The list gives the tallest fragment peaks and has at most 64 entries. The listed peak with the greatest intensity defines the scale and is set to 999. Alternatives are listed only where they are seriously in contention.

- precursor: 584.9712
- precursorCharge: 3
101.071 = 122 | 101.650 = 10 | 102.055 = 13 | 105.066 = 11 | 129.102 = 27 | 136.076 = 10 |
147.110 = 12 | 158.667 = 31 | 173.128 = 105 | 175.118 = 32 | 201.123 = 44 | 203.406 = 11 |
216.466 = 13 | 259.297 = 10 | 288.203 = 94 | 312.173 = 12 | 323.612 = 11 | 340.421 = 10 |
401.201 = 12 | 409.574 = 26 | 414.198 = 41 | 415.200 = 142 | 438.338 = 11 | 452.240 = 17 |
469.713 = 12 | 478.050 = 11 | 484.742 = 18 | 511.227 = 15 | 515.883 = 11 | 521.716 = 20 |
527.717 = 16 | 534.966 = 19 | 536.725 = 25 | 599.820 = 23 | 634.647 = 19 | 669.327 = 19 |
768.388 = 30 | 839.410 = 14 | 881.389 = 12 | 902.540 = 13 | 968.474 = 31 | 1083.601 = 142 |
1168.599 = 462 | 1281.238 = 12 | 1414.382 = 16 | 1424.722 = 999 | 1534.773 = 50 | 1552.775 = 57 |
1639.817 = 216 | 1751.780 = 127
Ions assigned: 175.118 -> y1, 288.203 -> y2, 1083.601 -> y9, 599.820 -> y10^2+, 1424.722 -> y12, 1552.775 -> y13, 1639.817 -> y14, 201.123 -> b2, 1534.773 -> y13-H2O, 768.388 -> y13-NH3^2+, 173.128 -> a2, 101.071 -> immonium Q, 102.055 -> immonium E
ID: ISQPEDSRQPNNVIR
Certainty: 99%
Matched intensity: 60% | Bonds covered: 7 of 14 | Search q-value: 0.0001 | Protein: SUZ RNA-binding domain-containing (SZRD1, Q7Z422) | Position in protein: 123-137 | Taxon: Homo sapiens | Observed mass: 1751.892 Da

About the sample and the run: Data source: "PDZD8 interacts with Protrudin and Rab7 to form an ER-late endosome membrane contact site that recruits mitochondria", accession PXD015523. Organism(s): Homo sapiens. Recorded for this sample: strain: HCT116; material: cells; treatment: DSP crosslinking; extract: immunoprecipitation, on-bead tryptic digest. Proteolysis was carried out with trypsin. Tandem mass spectra were obtained on Q Exactive Plus. The peak lists were processed by MaxQuant, which moves fragments of known charge to their 1+ m/z.